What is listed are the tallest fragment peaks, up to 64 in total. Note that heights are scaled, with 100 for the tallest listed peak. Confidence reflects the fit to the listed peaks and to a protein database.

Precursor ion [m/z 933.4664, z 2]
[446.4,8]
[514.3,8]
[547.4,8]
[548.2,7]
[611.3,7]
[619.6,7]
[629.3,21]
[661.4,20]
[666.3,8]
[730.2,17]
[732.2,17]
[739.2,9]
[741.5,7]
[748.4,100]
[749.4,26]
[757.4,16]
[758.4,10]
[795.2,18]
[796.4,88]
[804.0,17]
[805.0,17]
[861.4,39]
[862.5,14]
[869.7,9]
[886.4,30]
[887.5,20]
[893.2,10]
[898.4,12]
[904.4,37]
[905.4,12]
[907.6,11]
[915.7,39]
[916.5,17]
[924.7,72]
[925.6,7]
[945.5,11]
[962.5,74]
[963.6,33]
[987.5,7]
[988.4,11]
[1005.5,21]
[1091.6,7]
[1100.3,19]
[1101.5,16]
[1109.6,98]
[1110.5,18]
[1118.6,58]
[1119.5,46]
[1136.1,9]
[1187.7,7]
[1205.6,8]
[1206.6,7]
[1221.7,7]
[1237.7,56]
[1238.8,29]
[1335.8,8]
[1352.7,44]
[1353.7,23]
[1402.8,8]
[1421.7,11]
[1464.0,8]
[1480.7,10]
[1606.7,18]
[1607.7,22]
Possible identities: {"AGEQQDKFTISNTGELK": "99%"}
PTMs: none | Theoretical neutral mass: 1864.9167 Da | Precursor mass error: +0.8 ppm | Intensity explained: 78% | Bonds covered: 14 of 16 | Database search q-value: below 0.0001 | Observed mass: 1864.918 Da
Marked peaks:
- 446.4: y4
- 514.3: b5
- 547.4: y5
- 611.3: b6-H2O
- 619.6: y11²⁺
- 629.3: b6
- 661.4: y6
- 748.4: y7
- 749.4: y7 M+1
- 757.4: b7
- 758.4: b7 M+1
- 804.0: b15²⁺
- 805.0: y14²⁺
- 861.4: y8
- 862.5: y8 M+1
- 869.7: y15²⁺
- 886.4: b8-H2O
- 887.5: b8-H2O M+1
- 898.4: y16²⁺
- 904.4: b8
- 905.4: b8 M+1
- 924.7: precursor-H2O²⁺
- 945.5: y9-NH3
- 962.5: y9
- 963.6: y9 M+1
- 987.5: b9-H2O
- 988.4: b9-NH3
- 1005.5: b9
- 1091.6: y10-H2O
- 1109.6: y10
- 1110.5: y10 M+1
- 1118.6: b10
- 1119.5: b10 M+1
- 1187.7: b11-H2O
- 1205.6: b11
- 1206.6: b11 M+1
- 1237.7: y11
- 1238.8: y11 M+1
- 1335.8: y12-NH3
- 1352.7: y12
- 1353.7: y12 M+1
- 1402.8: b13-H2O
- 1480.7: y13
- 1606.7: b15
- 1607.7: b15 M+1

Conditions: Species listed for the study: Bathymodiolus thermophilus and Bathymodiolus azoricus. Experimental condition: material: gill tissue. Enzyme used for proteolysis: trypsin. Expect fragment mass errors of up to 0.5 m/z.